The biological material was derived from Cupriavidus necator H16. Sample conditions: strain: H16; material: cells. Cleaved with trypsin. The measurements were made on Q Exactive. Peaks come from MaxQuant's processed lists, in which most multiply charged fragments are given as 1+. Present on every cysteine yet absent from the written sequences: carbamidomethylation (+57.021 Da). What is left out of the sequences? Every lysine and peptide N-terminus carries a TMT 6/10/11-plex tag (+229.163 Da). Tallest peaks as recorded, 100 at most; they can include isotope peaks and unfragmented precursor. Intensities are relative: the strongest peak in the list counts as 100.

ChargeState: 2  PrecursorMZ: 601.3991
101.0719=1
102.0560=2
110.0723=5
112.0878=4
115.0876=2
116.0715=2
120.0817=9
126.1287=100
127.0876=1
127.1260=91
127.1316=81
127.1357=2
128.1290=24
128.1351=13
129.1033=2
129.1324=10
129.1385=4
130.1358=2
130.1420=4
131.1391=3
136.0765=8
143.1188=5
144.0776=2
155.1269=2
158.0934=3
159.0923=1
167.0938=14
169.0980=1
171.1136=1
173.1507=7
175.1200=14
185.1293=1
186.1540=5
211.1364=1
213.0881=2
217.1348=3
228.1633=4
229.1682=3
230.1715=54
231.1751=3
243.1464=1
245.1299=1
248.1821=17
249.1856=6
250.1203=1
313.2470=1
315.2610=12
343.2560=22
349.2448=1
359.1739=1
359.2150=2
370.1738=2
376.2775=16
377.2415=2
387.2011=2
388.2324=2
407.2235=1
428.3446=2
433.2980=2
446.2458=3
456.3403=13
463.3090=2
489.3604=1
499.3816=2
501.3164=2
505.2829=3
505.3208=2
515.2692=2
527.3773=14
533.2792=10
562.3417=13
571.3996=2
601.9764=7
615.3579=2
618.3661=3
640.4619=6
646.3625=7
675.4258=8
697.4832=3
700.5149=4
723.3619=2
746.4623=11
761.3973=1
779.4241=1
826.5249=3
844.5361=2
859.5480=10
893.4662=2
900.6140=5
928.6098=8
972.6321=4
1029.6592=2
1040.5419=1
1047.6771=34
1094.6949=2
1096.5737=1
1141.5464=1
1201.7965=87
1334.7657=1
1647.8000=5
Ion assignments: immonium E (102.0560), reporter ion (126.1287), reporter ion (127.1260), reporter ion (127.1316), reporter ion (127.1357), reporter ion (128.1290), reporter ion (128.1351), reporter ion (129.1324), reporter ion (129.1385), reporter ion (130.1358), reporter ion (130.1420), reporter ion (131.1391), intact tag (230.1715), intact tag iso1 (231.1751), a1 (315.2610), b1 (343.2560), y1 (376.2775), a2 (428.3446), b2 (456.3403), a3 (499.3816), y2 (505.3208), b3 (527.3773), y3 (562.3417), b4 (640.4619), y4 (675.4258), b5 (697.4832), y5 (746.4623), b6 (826.5249), y6 (859.5480), parent (1201.7965)
Sequence: LLALGEK
Certainty: secure, 99%
Modified residues: only the fixed ones
Calculated mass: 1200.7848 Da
Share of listed intensity explained: 70%
Backbone bonds with an ion: 6 of 6
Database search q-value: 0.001
Protein match: Transcriptional repressor NrdR (nrdR, Q0K7V9)
Location: 95-101
Taxon: Cupriavidus necator